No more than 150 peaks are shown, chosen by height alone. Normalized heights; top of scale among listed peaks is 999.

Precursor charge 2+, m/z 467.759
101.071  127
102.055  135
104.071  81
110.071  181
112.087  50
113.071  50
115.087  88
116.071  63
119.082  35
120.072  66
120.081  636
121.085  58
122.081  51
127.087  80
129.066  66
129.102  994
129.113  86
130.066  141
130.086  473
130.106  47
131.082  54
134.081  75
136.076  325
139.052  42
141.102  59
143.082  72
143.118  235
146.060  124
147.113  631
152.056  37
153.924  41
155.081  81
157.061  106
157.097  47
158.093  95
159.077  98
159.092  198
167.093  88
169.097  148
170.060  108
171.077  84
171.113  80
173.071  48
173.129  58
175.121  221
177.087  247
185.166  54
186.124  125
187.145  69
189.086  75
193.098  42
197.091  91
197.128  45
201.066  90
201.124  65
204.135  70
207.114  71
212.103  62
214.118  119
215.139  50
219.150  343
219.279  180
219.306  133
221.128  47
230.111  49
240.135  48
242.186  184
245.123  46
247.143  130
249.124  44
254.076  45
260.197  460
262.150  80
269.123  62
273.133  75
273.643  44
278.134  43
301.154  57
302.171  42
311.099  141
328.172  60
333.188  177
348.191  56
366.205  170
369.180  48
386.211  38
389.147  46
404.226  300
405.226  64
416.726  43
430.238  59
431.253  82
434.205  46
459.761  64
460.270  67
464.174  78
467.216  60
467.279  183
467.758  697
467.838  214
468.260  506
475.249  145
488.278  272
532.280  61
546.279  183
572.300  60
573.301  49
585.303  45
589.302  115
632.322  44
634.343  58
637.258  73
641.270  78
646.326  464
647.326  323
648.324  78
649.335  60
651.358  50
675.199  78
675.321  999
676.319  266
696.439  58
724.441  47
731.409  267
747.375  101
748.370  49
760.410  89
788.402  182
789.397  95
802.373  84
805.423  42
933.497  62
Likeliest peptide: (+57.02)-RNFAELK, weak
What each peak is:
147.113 → y1 +K
260.197 → y2 +L
328.172 → b2 +(+57.02)-RN
546.279 → b4 +FA
273.643 → b4^2
675.321 → b5 +E
788.402 → b6 +L
129.102 → y1-H2O
130.086 → y1-NH3
242.186 → y2-H2O
647.326 → a5
760.410 → a6
467.758 → parent^2
102.055 → E immonium
112.087 → R-NH3 immonium
120.081 → F immonium
129.113 → R immonium
121.085 → F immonium+i
468.260 → parent^2+i
648.324 → a5+i
676.319 → b5+i

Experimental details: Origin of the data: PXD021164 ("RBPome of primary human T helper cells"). Sample from Homo sapiens. The study maps RNA-binding proteins (the RBPome) of primary T helper cells by UV crosslinking followed by oligo-dT RNA interactome capture and orthogonal organic phase separation. This human RNA interactome capture subset compares UV-crosslinked with non-crosslinked CD4+ T cell blasts cultured under TH0 conditions from separate donors, plus one induced regulatory T cell sample. Conditions of this sample: material: CD4+ T helper cells (TH0 culture); treatment: UV crosslinking; extract: oligo-dT RNA interactome capture eluate, RNase treated. Protease used: trypsin. For these measurements the instrument was Q Exactive HF and fragmentation was done by HCD.